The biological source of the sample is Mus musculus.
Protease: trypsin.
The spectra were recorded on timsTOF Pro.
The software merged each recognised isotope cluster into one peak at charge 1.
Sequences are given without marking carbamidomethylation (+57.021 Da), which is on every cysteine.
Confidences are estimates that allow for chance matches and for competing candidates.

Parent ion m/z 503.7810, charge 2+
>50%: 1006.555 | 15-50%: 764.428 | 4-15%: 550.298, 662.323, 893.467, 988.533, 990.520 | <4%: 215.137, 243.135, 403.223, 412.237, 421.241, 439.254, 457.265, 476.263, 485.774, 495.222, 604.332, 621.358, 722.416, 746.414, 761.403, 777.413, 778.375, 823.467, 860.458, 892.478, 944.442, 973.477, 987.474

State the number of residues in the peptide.
Length: 7 residues.

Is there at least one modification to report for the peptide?
Yes. Present: hydroxyisobutyrylation on K3.

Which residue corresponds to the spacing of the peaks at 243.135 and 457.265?
The gap is 214.130, which matches lysine (K) with hydroxyisobutyrylation, residue mass 214.132.

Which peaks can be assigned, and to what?
mz,ion
215.137,a(2)
243.135,b(2)
403.223,y(3)
439.254,b(3)-H2O
457.265,b(3)
550.298,y(4)
604.332,b(4)
764.428,y(5)
860.458,b(6)
893.467,y(6)
1006.555,precursor

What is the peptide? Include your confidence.
LEK(+86.04)FQQK (0.90)

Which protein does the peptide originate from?
Valine--tRNA ligase (Vars1, Q9Z1Q9), residues 244 to 250.